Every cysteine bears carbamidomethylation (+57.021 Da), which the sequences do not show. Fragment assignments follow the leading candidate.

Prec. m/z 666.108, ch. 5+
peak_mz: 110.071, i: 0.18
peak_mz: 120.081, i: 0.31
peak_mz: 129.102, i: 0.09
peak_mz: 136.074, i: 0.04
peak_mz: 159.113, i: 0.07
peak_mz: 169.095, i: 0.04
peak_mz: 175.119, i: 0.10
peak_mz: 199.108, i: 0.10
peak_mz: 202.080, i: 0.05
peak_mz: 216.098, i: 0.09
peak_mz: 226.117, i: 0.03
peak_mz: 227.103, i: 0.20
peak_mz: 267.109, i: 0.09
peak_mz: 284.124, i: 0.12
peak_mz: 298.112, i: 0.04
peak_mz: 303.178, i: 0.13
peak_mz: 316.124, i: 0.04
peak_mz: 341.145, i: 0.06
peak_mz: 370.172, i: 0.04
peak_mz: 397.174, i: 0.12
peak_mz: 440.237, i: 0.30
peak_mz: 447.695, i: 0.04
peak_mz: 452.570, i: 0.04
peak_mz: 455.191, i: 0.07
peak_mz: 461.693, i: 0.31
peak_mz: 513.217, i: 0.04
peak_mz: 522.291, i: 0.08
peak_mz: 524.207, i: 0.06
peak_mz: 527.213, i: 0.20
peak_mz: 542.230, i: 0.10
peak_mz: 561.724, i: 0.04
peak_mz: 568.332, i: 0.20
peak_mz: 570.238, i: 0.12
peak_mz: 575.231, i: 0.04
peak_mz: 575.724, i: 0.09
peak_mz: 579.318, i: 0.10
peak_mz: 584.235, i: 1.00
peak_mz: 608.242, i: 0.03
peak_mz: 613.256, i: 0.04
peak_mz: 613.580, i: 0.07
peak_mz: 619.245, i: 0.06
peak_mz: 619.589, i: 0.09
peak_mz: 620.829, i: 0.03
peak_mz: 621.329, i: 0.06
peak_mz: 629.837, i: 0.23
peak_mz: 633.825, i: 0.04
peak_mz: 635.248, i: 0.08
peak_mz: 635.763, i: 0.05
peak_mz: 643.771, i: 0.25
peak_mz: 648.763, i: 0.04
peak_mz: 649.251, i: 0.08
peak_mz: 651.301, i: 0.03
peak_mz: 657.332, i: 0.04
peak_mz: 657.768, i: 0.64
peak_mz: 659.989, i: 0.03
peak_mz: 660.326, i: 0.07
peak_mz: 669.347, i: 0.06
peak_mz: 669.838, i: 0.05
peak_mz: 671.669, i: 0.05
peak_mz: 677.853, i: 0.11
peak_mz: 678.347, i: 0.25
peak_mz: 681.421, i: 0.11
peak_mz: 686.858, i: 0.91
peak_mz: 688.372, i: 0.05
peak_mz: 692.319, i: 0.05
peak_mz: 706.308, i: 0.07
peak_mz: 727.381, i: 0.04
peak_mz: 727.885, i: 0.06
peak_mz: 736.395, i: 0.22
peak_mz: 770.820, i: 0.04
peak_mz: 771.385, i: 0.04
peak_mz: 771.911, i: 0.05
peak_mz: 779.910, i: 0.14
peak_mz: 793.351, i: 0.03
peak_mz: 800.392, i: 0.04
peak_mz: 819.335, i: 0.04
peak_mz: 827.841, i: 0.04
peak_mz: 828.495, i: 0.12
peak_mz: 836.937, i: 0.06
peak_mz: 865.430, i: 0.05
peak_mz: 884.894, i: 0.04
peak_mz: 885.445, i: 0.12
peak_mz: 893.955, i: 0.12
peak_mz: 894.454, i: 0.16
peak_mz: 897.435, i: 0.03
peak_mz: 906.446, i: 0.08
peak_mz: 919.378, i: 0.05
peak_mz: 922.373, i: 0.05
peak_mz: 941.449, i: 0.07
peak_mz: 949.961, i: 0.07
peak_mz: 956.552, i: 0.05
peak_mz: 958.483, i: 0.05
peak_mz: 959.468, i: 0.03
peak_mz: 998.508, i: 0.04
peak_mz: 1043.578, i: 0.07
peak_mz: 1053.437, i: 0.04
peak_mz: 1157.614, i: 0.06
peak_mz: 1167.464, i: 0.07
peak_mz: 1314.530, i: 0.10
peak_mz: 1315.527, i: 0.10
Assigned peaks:
y1 +R 175.12
y2 +Q 303.18
y3 +H 440.24
y4 +K 568.33
y5 +I 681.42
y6 +F 828.50
y7 +Q 956.55
y8 +S 1043.58
y8^2+ 522.29
y9 +N 1157.61
y9^2+ 579.32
y10^2+ +T 629.84
y11^2+ +N 686.86
y12^2+ +V 736.40
y13^2+ +S 779.91
y14^2+ +N 836.94
y15^2+ +G 865.43
y16^2+ +G 893.96
y17^2+ +E 958.48
y18^3+ +P 671.67
b2 +HE 267.11
b4 +QF 542.23
b5^3+ +H 227.10
b6 +N 793.35
b6^2+ 397.17
b7 +E 922.37
b7^2+ 461.69
b8 +M 1053.44
b8^2+ 527.21
b9 +N 1167.46
b9^2+ 584.24
b10 +F 1314.53
b10^2+ 657.77
b11^2+ +P 706.31
b12^2+ +E 770.82
b14^2+ +GG 827.84
b16^3+ +NS 619.25
y10-H2O^2+ 620.83
y10-NH3^2+ 621.33
y11-H2O^2+ 677.85
y11-NH3^2+ 678.35
y12-H2O^2+ 727.38
y12-NH3^2+ 727.89
y13-NH3^2+ 771.39
y16-NH3^2+ 885.45
y17-NH3^2+ 949.96
b9-H2O^2+ 575.23
b9-NH3^2+ 575.72
b10-H2O^2+ 648.76
b10-NH3^2+ 649.25
b14-NH3^2+ 819.34
b16-H2O^2+ 919.38
NS internal 202.08
NT internal 216.10
PEG internal 284.12
GGNS internal 316.12
PEGG internal 341.15
PEGGN internal 455.19
Imm-H 110.07
Imm-F 120.08
y16^2+ 13C 894.45
b10 13C 1315.53
Sequence: HEQFHNEMNFPEGGNSVNTNSQFIKHQR - 0.99
Modifications: none | Chemical formula: C142H208N46O46S | Matched intensity: 80% | Neutral mass: 3325.504 Da | Order not shown by the fragments: H1-E2, Q3-F4

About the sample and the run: Sample details: run type: standard. For these spectra the fragmentation method was HCD. The sample consists of synthetic peptides.